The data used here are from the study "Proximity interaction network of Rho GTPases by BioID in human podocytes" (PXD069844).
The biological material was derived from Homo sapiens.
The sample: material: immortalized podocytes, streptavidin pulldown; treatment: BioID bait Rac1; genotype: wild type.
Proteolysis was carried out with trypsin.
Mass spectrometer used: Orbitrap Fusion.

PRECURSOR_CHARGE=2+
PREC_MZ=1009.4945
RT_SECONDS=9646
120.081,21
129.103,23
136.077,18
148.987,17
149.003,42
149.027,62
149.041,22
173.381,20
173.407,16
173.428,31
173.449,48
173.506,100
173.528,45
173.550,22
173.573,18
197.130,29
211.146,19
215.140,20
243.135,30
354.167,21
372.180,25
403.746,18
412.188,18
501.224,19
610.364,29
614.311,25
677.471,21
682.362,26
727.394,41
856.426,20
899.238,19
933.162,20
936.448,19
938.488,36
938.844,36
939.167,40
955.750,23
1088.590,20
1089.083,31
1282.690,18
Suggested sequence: ELEELLLEASQESGQETL, 0.90
Monoisotopic mass: 2016.9739 Da | Precursor mass error: +0.3 ppm | Explained intensity: 16% | Bonds covered: 5 of 17 | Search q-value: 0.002 | Protein match: Protein phosphatase 1 regulatory subunit 37 (PPP1R37, O75864) | Position in protein: 674-691 | Taxon: Homo sapiens | Neutral mass: 2016.974 Da
Peak labels: 727.394 = b6, 243.135 = b2, 372.180 = b3, 614.311 = b5, 354.167 = b3-H2O, 215.140 = a2, 501.224 = b4